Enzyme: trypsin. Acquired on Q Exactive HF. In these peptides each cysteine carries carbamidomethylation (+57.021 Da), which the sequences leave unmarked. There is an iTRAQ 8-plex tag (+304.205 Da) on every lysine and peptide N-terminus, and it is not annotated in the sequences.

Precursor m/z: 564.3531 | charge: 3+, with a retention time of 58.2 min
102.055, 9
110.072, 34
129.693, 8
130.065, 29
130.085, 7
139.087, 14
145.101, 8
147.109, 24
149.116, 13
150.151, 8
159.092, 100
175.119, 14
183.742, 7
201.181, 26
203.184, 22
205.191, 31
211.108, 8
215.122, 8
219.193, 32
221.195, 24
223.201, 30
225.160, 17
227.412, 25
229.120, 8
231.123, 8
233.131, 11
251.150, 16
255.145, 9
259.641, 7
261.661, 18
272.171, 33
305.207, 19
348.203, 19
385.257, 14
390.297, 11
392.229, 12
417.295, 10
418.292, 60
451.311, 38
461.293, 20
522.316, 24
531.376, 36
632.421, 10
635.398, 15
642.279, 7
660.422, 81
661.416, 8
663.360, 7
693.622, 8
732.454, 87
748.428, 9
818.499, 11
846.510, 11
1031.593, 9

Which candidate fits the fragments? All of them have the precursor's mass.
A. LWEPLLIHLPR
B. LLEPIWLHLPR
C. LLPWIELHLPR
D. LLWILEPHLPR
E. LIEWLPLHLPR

Choice E, LIEWLPLHLPR.

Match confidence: 0.90
Identified fragments:
m/z 159.092: immonium W
m/z 732.454: y6
m/z 660.422: b3
m/z 418.292: b1
m/z 531.376: b2
m/z 110.072: immonium H
m/z 272.171: y2
m/z 522.316: y4
m/z 348.203: int. PLH
m/z 261.661: y4(2+)
m/z 251.150: int. LH
m/z 635.398: y5
m/z 385.257: y3
m/z 175.119: y1
m/z 846.510: b4
m/z 390.297: a1
m/z 632.421: a3
m/z 102.055: immonium E
m/z 255.145: y2-NH3